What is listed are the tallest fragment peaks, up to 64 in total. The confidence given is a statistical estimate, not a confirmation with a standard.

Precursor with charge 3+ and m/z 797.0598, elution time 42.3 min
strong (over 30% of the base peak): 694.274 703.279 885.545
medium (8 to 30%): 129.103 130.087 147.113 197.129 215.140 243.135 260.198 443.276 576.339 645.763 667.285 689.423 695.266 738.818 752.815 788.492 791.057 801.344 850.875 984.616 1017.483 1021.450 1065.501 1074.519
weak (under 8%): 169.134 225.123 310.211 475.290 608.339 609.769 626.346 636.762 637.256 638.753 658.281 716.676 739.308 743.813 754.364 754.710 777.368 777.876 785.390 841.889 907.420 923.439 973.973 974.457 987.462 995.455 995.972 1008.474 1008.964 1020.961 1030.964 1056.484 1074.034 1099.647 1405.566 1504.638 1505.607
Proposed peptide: ELLSTYEFPGDDVPVITGSALK with a calcium ion in place of two protons (+37.947 Da) (unlocalised) (fairly high, 90%)
Measured neutral mass: 2388.158 Da
What each peak is: 885.545 y(9), 215.140 a(2), 689.423 y(7), 243.135 b(2), 443.276 y(9)^2, 147.113 y(1), 576.339 y(6), 791.057 precursor-H2O^3, 1017.483 y(19)^2, 197.129 VP internal, 129.103 y(1)-H2O, 788.492 y(8), 984.616 y(10), 130.087 y(1)-NH3, 1065.501 y(20)-NH3^2, 260.198 y(2), 169.134 VP-CO internal, 1074.034 y(20)^2, 475.290 y(5), 1504.638 b(13), 923.439 y(17)^2, 973.973 y(18)^2, 1008.474 y(19)-H2O^2, 1099.647 y(11), 1405.566 b(12), 1008.964 y(19)-NH3^2, 225.123 b(2)-H2O

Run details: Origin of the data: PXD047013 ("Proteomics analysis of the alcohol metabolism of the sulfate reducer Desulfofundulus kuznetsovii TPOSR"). The sample under study is from Desulfofundulus sp. TPOSR. Conditions of this sample: strain: TPOSR (DSM 110707); genome: GCF_011393055.1; material: cells; treatment: lactate (20 mM) as electron donor; time: mid-exponential phase. The digestion used trypsin. The peptide ions were fragmented by HCD; the mass spectrometer was Orbitrap Exploris 480.